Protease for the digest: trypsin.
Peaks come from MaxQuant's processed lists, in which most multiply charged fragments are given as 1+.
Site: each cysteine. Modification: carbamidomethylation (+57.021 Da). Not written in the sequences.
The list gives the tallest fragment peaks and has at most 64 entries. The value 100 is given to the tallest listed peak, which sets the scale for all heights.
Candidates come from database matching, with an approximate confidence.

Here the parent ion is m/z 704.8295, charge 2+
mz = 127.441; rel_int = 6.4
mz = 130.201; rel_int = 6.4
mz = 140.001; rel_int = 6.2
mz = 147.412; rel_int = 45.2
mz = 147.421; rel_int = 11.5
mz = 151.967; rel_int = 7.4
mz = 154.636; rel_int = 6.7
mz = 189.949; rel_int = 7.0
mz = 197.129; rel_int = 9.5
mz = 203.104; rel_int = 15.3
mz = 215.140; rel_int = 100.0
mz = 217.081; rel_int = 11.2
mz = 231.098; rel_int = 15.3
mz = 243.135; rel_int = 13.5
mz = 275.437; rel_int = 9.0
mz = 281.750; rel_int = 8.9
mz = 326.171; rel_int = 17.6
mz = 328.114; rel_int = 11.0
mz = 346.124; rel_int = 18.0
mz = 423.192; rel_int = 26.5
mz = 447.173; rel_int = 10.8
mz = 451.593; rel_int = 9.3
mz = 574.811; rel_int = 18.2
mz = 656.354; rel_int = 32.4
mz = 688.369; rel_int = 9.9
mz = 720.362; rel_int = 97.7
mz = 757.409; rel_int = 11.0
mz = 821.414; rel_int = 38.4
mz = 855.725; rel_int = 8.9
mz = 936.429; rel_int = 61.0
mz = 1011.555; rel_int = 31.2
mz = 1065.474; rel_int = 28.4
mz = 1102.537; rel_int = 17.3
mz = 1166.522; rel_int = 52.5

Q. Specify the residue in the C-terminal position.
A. It is lysine (K).

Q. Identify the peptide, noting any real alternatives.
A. EITEDTPSIM(+15.99)EK, probability 0.99

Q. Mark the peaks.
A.
203.104 → internal-TE-28
215.140 → a2
217.081 → internal-DT
231.098 → internal-TE
243.135 → b2
326.171 → b3-18
328.114 → internal-TED-18
346.124 → internal-TED
423.192 → y3
447.173 → internal-TEDT
720.362 → y6
757.409 → y7-64
821.414 → y7
936.429 → y8
1065.474 → y9
1166.522 → y10

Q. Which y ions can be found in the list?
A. y3, y6, y7, y8, y9 and y10.

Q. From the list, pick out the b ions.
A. b2.